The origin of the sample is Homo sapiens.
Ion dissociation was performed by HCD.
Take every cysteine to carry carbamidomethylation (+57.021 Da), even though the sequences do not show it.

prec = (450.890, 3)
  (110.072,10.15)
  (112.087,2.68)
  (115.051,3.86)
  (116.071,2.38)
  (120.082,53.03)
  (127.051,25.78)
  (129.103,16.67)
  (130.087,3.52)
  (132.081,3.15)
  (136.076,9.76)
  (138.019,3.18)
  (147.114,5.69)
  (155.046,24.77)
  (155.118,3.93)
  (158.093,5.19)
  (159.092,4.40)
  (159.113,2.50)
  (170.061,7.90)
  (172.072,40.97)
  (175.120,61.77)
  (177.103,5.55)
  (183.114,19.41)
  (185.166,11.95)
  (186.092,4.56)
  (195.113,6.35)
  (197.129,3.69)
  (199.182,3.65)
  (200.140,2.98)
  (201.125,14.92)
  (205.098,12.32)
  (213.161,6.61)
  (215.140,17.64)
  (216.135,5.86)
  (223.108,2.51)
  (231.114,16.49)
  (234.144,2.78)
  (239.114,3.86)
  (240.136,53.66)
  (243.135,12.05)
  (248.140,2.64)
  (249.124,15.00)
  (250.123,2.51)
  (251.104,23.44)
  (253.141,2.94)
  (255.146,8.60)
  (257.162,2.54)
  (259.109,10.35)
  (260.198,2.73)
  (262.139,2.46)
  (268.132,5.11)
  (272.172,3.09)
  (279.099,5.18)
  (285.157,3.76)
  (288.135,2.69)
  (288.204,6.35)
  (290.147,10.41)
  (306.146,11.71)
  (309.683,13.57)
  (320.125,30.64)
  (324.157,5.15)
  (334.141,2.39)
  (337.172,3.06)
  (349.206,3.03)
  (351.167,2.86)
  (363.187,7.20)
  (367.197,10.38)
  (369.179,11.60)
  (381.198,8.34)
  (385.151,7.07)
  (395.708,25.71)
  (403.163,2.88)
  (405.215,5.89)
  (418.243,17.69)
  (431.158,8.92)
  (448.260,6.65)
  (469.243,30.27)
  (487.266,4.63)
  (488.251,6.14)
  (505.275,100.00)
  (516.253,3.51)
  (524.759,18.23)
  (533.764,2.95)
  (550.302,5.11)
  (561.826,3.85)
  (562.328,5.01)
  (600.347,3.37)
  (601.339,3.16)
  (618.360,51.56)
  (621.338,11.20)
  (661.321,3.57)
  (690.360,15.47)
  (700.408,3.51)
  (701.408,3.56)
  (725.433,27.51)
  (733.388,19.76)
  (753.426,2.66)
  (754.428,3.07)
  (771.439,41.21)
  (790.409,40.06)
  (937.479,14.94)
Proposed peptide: GNLEFGDISKDR
Confidence in the match: high, 90%
Other contenders: nothing close
Calculated monoisotopic mass: 1349.6575 Da | Share of listed intensity explained: 57% | Protein match: Podocan (PODN, Q7Z5L7) | Protein positions: 581-592 | Precursor neutral mass: 1349.648 Da | Order taken from the database: G1-N2
Peak labels: 175.120 [y1] | 290.147 [y2] | 418.243 [y3] | 505.275 [y4] | 253.141 [y4++] | 618.360 [y5] | 309.683 [y5++] | 733.388 [y6] | 367.197 [y6++] | 790.409 [y7] | 395.708 [y7++] | 937.479 [y8] | 469.243 [y8++] | 533.764 [y9++] | 172.072 [b2] | 285.157 [b3] | 158.093 [y1-NH3] | 487.266 [y4-H2O] | 488.251 [y4-NH3] | 600.347 [y5-H2O] | 601.339 [y5-NH3] | 524.759 [y9-H2O++] | 155.046 [b2-NH3] | 268.132 [b3-NH3] | 257.162 [a3] | 177.103 [int FG-CO] | 183.114 [int IS-H2O] | 201.125 [int IS] | 205.098 [int FG] | 215.140 [int LE-CO] | 216.135 [int SK] | 243.135 [int LE] | 320.125 [int FGD] | 334.141 [int EFG] | 112.087 [imm(R-NH3)] | 120.082 [imm(F)]